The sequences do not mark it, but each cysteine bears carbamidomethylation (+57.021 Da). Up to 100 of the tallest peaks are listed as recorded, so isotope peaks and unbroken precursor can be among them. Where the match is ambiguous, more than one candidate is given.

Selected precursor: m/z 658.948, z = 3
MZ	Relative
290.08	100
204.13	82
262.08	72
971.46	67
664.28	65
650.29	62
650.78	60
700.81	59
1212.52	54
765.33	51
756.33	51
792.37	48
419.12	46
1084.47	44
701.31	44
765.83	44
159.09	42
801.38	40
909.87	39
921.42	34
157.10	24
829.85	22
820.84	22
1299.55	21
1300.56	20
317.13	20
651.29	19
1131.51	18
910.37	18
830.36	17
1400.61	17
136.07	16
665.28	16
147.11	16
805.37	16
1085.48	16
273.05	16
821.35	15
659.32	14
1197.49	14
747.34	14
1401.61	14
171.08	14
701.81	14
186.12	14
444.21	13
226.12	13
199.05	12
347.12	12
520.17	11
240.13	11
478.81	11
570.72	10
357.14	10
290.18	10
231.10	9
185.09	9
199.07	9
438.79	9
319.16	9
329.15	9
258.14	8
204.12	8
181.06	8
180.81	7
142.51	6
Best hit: GVCEETSGAYEKT(fo)DTDGK
Estimated confidence: about even, 45%
Other possibilities: GVCEETSGAYEKTDT(fo)DGK [about even, 45%]
The fragments leave the site open.
Protein match: Protein AMBP (AMBP, P02760)
Location: 89-106
Species: Homo sapiens
Measured neutral mass: 1973.822 Da
Peaks accounted for, assuming the first: [(147.11, "y1"), (204.13, "y2"), (319.16, "y3"), (664.28, "y6"), (792.37, "y7"), (921.42, "y8"), (1084.47, "y9"), (1212.52, "y11"), (1299.55, "y12"), (650.29, "y12^2"), (1400.61, "y13"), (700.81, "y13^2"), (765.33, "y14^2"), (829.85, "y15^2"), (909.87, "y16^2"), (157.10, "b2"), (317.13, "b3"), (186.12, "y2-H2O"), (756.33, "y14-H2O^2"), (820.84, "y15-H2O^2"), (231.10, "int ET"), (240.13, "int EK-H2O"), (258.14, "int EK"), (262.08, "int CE-CO"), (290.08, "int CE"), (419.12, "int CEE"), (520.17, "int CEET"), (136.07, "Imm-Y"), (665.28, "y6 iso1"), (701.31, "y13^2 iso1"), (701.81, "y13^2 iso2"), (765.83, "y14^2 iso1"), (821.35, "y15-H2O^2 iso1"), (830.36, "y15^2 iso1"), (910.37, "y16^2 iso1"), (1085.48, "y9 iso1"), (1401.61, "y13 iso1")]

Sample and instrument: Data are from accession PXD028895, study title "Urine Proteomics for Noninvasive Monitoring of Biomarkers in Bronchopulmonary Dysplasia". This one is from Homo sapiens. Experimental condition: material: urine; time: within 72 hours of birth; extract: MStern Blotting tryptic digest. The digest was prepared with trypsin. Measured on Q Exactive (HCD).